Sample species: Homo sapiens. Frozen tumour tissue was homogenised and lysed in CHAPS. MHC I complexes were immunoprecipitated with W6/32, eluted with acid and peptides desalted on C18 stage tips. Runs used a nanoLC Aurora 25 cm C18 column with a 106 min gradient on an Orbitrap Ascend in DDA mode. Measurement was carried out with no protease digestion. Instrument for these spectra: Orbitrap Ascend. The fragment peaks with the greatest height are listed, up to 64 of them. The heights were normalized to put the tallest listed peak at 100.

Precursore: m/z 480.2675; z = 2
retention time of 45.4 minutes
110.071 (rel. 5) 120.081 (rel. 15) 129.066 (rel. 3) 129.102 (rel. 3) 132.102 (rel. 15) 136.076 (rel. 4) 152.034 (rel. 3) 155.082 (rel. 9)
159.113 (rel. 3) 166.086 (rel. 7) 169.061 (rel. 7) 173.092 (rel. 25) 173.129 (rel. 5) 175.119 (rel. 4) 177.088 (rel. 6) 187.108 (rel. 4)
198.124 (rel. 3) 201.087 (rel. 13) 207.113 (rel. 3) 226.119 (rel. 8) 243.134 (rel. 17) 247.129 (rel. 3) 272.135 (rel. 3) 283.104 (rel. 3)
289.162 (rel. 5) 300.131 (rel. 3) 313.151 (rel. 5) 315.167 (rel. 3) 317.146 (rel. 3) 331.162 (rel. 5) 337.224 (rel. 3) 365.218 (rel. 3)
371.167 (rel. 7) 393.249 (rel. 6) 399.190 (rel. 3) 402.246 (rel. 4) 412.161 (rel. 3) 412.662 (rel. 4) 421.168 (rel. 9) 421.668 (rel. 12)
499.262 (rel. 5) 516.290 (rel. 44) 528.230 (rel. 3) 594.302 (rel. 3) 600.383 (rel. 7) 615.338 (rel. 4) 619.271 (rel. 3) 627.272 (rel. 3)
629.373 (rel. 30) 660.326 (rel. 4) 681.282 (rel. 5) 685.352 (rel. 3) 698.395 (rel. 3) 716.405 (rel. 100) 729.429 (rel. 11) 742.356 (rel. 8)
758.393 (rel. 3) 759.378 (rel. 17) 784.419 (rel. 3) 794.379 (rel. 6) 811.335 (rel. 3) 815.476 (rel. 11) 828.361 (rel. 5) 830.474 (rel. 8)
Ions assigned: 175.12 [y1] | 289.16 [y2] | 402.25 [y3] | 516.29 [y4] | 629.37 [y5] | 716.41 [y6] | 815.48 [y7] | 331.16 [b4] | 272.14 [y2-NH3] | 499.26 [y4-NH3] | 698.40 [y6-H2O] | 226.12 [b3-H2O] | 313.15 [b4-H2O] | 159.11 [int SV-CO] | 187.11 [int SV] | 315.17 [int SIN]
Suggested sequence: GSVSININR - 99%
Elemental formula: C39H70N14O14
Precursor error: +0.9 ppm
Intensity explained: 44%
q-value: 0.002
From protein: A-kinase anchor protein 9 (AKAP9, Q99996)
Residues: 3790-3798
Neutral mass: 958.520 Da